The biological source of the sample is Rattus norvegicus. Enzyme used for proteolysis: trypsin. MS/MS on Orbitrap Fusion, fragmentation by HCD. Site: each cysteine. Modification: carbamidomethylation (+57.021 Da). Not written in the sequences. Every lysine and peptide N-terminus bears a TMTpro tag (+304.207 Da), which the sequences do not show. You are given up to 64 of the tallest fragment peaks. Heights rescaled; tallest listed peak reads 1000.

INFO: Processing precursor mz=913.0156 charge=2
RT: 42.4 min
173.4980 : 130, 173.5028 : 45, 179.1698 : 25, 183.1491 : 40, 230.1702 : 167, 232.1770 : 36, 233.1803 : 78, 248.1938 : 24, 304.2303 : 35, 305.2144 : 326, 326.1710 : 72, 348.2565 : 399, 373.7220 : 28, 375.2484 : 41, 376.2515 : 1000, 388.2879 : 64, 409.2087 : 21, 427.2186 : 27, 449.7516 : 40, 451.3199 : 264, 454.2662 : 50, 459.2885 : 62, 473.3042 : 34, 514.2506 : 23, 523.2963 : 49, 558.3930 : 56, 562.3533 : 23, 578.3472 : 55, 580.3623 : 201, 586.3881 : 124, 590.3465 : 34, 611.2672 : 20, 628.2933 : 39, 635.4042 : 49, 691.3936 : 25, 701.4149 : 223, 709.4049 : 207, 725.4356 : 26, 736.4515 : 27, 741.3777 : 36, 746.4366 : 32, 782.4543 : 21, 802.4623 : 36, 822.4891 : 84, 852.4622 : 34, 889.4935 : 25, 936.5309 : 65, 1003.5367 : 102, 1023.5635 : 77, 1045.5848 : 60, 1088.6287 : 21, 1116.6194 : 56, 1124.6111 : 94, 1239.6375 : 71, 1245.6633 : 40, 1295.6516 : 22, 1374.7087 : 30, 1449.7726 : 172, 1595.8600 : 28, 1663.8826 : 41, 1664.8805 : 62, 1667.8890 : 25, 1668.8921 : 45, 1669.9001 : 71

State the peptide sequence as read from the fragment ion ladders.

The neutral mass is 1824.017 Da for the 2+ precursor at m/z 913.0156.

Reading from the C-terminal end, the y series starts at water plus a proton (19.018):
y1 451.3199: +432.3021 = K(+304.21)
y2 580.3623: +129.0424 = E
y3 709.4049: +129.0426 = E
y4 822.4891: +113.0842 = L/I
y5 936.5309: +114.0418 = N
y6 1023.5635: +87.0326 = S
y7 1124.6111: +101.0476 = T
y8 1239.6375: +115.0264 = D
y10 1449.7726: +210.1351 = a gap, perhaps L/I + P
From the end of the y ladder to the whole peptide (MH+): 375.25 = A with the terminal +304.21

b ladder, read from the N-terminal end, beginning with a proton (1.007):
b1 376.2515: +375.2442 = A with the terminal +304.21
b2 473.3042: +97.0527 = P
b3 586.3881: +113.0839 = L/I
b4 701.4149: +115.0268 = D
b5 802.4623: +101.0474 = T
b6 889.4935: +87.0312 = S
b7 1003.5367: +114.0432 = N
b8 1116.6194: +113.0827 = L/I
b9 1245.6633: +129.0439 = E
b10 1374.7087: +129.0454 = E
Interval from the last b ion to the full peptide (MH+ less H2O): 432.30 = K(+304.21)

The peptide APIDTSNIEEK is the match, with a theoretical mass of 1824.013 Da. Caveat: nothing in these steps tells L from I.

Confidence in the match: near certain, 99%
Labelled peaks: 376.2515 = b1 | 348.2565 = a1 | 305.2144 = whole tag | 451.3199 = y1 | 701.4149 = b4 | 709.4049 = y3 | 580.3623 = y2 | 1449.7726 = y10 | 586.3881 = b3 | 1003.5367 = b7 | 1124.6111 = y7 | 822.4891 = y4 | 1023.5635 = y6 | 326.1710 = int(PID) | 1239.6375 = y8 | 936.5309 = y5 | 558.3930 = a3 | 1116.6194 = b8 | 1245.6633 = b9 | 628.2933 = int(PIDTSN) | 802.4623 = b5 | 473.3042 = b2 | 1374.7087 = b10 | 427.2186 = int(PIDT) | 691.3936 = y3-H2O | 889.4935 = b6 | 562.3533 = y2-H2O | 514.2506 = int(PIDTS) | 1088.6287 = a8